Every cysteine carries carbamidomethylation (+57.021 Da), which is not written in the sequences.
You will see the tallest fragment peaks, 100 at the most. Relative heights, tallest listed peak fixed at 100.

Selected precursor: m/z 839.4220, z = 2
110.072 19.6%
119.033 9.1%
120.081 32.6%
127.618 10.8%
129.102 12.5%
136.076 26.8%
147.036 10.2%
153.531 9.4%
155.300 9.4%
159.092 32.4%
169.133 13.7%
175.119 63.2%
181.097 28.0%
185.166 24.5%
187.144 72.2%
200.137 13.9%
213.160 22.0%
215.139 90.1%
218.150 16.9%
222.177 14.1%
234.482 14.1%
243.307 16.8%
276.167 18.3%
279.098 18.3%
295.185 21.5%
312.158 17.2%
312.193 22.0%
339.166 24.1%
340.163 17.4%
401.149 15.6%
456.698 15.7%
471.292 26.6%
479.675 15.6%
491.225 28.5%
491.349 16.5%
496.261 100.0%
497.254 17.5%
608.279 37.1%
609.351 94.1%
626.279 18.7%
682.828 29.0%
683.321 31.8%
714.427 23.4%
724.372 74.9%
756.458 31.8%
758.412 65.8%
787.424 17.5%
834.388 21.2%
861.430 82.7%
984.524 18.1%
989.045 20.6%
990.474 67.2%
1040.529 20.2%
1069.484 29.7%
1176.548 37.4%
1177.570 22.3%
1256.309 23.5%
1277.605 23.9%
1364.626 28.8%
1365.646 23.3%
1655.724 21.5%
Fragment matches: 110.072 H immonium, 159.092 W immonium, 175.119 y(1), 185.166 internal-LV-CO, 187.144 a(2), 213.160 internal-LV, 215.139 b(2), 496.261 y(4), 609.351 y(5), 682.828 y(11)(2+), 724.372 y(6), 861.430 y(7), 990.474 y(8), 1069.484 b(9), 1176.548 y(9), 1277.605 y(10), 1364.626 y(11)
Leading candidate: TLVSTWEHDLPSHR
Confidence in the match: 0.99
Modifications: none
Error: +1.4 ppm
Intensity explained: 50%
Bonds covered: 10 of 13
From protein: Interferon-inducible GTPase 5 (IRGC, Q6NXR0)
Observed mass: 1676.829 Da

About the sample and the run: Origin (species): Homo sapiens. Fragmentation technique: HCD.